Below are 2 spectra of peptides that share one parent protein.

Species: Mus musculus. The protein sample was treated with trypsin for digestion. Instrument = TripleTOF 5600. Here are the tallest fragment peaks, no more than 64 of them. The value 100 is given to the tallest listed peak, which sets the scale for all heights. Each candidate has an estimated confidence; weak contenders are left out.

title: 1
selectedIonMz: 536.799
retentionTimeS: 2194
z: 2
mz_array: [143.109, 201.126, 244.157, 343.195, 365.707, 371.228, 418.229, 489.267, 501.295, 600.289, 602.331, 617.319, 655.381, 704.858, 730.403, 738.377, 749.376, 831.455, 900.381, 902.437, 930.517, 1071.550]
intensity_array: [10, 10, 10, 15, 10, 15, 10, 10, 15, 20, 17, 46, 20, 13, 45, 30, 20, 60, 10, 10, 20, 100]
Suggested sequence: AAVTLQAGWR (99%)
Peak annotations: 418.229 is y3 | 489.267 is y4 | 617.319 is y5 | 730.403 is y6 | 365.707 is y6^2+ | 831.455 is y7 | 930.517 is y8 | 343.195 is b4 | 655.381 is b7 | 600.289 is y5-NH3 | 201.126 is internal VT

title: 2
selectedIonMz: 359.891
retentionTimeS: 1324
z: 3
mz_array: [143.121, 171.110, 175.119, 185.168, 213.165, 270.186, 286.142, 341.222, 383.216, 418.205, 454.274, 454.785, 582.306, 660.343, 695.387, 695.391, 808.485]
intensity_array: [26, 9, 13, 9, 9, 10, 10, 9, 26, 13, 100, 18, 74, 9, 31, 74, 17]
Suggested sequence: AVVIIQAHAR (99%)
Peak annotations: 175.119 is y1 | 383.216 is y3 | 582.306 is y5 | 695.391 is y6 | 808.485 is y7 | 454.274 is y8^2+ | 171.110 is b2 | 270.186 is b3

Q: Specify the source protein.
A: Unconventional myosin-VIIb (Myo7b, Q99MZ6).